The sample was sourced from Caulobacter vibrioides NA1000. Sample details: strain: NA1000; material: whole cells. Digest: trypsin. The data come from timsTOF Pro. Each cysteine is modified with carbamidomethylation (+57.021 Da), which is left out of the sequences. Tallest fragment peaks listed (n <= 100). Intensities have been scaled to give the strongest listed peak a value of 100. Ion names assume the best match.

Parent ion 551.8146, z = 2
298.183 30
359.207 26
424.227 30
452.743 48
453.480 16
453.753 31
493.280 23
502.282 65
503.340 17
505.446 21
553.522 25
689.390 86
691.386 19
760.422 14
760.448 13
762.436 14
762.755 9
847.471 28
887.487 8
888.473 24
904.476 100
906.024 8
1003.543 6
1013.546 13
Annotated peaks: y6 = 689.390 | y7 = 760.422 | y8 = 847.471 | y8 2+ = 424.227 | y9 = 904.476 | y9 2+ = 452.743 | y10 = 1003.543 | y10 2+ = 502.282 | y10-H2O 2+ = 493.280
Suggested sequence: VVGSAADSLKR
Certainty: 99%
Chemical formula: C46H83N15O16 | Precursor mass error: +0.4 ppm | Explained intensity: 59% | Bond coverage: 5 of 10 | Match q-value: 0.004 | Precursor neutral mass: 1101.615 Da | Cleavage: one end was not made by the enzyme